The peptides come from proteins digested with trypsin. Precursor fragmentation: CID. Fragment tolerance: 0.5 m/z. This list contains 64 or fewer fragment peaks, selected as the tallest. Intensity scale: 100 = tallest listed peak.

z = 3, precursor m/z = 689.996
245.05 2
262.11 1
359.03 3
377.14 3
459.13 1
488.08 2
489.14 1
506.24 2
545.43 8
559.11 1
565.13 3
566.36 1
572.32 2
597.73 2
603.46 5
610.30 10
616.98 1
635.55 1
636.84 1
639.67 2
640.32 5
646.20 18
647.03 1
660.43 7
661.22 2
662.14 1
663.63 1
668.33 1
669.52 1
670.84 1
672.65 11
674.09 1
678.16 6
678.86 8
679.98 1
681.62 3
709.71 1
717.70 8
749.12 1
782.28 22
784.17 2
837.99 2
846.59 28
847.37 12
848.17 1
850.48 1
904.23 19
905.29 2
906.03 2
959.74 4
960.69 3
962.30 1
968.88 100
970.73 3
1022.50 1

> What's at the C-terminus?
N = asparagine.

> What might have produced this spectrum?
{"[TMT6plex]-K[TMT6plex]NTGTEETNEEDEN": "very high"}

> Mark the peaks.
245.05 [y2-NH3]; 359.03 [y3-H2O]; 377.14 [y3]; 545.43 [b6^2+]; 610.30 [b7^2+]; 660.43 [b8^2+]; 717.70 [b9^2+]; 782.28 [b10^2+]; 846.59 [b11^2+]; 904.23 [b12^2+]; 968.88 [b13^2+]

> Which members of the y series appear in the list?
y3.